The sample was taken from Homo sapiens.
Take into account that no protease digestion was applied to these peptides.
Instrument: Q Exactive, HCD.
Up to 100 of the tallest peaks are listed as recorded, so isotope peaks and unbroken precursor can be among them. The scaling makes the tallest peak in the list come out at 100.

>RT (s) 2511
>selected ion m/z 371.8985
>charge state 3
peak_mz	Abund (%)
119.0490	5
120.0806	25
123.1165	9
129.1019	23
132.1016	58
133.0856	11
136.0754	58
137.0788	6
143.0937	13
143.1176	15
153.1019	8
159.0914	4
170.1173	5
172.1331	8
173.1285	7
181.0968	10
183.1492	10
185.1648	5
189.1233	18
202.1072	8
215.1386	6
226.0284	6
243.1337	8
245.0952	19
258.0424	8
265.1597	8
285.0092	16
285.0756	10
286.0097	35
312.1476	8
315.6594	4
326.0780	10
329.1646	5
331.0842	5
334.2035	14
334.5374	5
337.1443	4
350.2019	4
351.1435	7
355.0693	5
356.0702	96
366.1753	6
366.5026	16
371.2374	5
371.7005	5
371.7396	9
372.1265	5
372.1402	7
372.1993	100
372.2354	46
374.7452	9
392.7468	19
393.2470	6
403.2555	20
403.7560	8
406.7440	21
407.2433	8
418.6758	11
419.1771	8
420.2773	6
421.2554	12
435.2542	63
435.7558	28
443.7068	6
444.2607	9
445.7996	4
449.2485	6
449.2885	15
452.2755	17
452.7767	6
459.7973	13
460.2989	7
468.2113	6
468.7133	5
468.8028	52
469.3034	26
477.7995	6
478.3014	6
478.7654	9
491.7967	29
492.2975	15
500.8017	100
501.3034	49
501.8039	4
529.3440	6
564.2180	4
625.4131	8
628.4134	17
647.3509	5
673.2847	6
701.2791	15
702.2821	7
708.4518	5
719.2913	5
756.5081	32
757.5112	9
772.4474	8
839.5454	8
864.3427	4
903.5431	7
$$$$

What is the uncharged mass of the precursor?
Result 1112.674 Da; calc: (m/z − 1.00728) × 3.

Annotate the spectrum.
132.1016 -> y1+ +L, 189.1233 -> y2+ +G, 529.3440 -> y5+ +RAL, 628.4134 -> y6+ +V, 756.5081 -> y7+ +K, 903.5431 -> y8+ +M(ox), 452.2755 -> y8++, 500.8017 -> y9++ +P, 334.2035 -> y9+++, 406.7440 -> b7++, 491.7967 -> b9++ +LG, 839.5454 -> y8-CH4SO+, 420.2773 -> y8-CH4SO++, 468.8028 -> y9-CH4SO++, 183.1492 -> a2+, 334.5374 -> y9+++ M+1, 407.2433 -> b7++ M+1, 452.7767 -> y8++ M+1, 469.3034 -> y9-CH4SO++ M+1, 492.2975 -> b9++ M+1, 501.3034 -> y9++ M+1, 501.8039 -> y9++ M+2, 757.5112 -> y7+ M+1

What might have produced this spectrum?
LPM(ox)KVRALGL (99%)